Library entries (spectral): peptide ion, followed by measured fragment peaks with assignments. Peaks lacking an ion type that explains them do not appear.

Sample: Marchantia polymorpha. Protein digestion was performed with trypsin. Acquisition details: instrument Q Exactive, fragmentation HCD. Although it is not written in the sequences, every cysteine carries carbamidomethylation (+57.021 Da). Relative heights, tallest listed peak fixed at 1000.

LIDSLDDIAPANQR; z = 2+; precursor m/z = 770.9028
#1 173.129  146 "int. SL-CO"
#2 175.119  151 "y1"
#3 183.114  198 "int. SL-H2O"
#4 199.181  705 "a2"
#5 201.124  439 "int. SL"
#6 227.176  287 "b2"
#7 342.204  169 "b3"
#8 411.226  202 "b4-H2O"
#9 429.235  134 "b4"
#10 431.179  129 "int. DSLD"
#11 585.311  1000 "y5"
#12 656.347  793 "y6"
#13 884.460  234 "y8"
#14 999.490  475 "y9"
#15 1314.631  260 "y12"
Conf.: very high, 99%

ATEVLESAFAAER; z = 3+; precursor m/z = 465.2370
#1 102.056  148 "Imm-E"
#2 120.081  1000 "Imm-F"
#3 145.097  159 "a2"
#4 155.082  84 "b2-H2O"
#5 158.093  37 "y1-NH3"
#6 173.092  145 "b2"
#7 175.119  272 "y1"
#8 185.165  52 "int. VL-CO"
#9 191.118  141 "int. AF-CO"
#10 201.124  100 "int. EV-CO"
#11 213.160  46 "int. VL"
#12 219.113  96 "int. AF"
#13 229.119  78 "int. EV"
#14 231.097  53 "int. TE"
#15 243.134  73 "int. LE"
#16 284.125  119 "b3-H2O"
#17 297.156  102 "y5^2"
#18 302.135  106 "b3"
#19 304.162  99 "y2"
#20 312.155  43 "int. TEV-H2O"
#21 330.166  66 "int. TEV"
#22 358.173  43 "y3-NH3"
#23 375.199  450 "y3"
#24 383.192  46 "b4-H2O"
#25 401.204  127 "b4"
#26 446.237  686 "y4"
#27 514.290  56 "b5"
#28 593.306  503 "y5"
#29 664.342  89 "y6"
#30 712.353  37 "b7-H2O"
#31 751.374  166 "y7"
#32 880.416  63 "y8"
#33 993.505  37 "y9"
Conf.: very high, 99%

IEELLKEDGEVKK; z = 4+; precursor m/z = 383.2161
#1 102.056  275 "Imm-E"
#2 129.103  1000 "y1-H2O"
#3 130.087  157 "y1-NH3"
#4 147.113  238 "y1"
#5 187.643  119 "y3^2"
#6 215.140  188 "a2"
#7 243.135  133 "b2"
#8 275.207  94 "y2"
#9 280.674  103 "y5^2"
#10 354.167  69 "b3-H2O"
#11 373.174  60 "int. KED"
#12 374.277  84 "y3"
#13 458.250  80 "y8-NH3^2"
#14 466.757  234 "y8^2"
#15 523.300  146 "y9^2"
#16 560.345  85 "y5"
#17 579.841  71 "y10^2"
#18 580.342  77 "b5-H2O"
#19 675.365  58 "y6"
#20 804.415  113 "y7"
Conf.: very high, 99%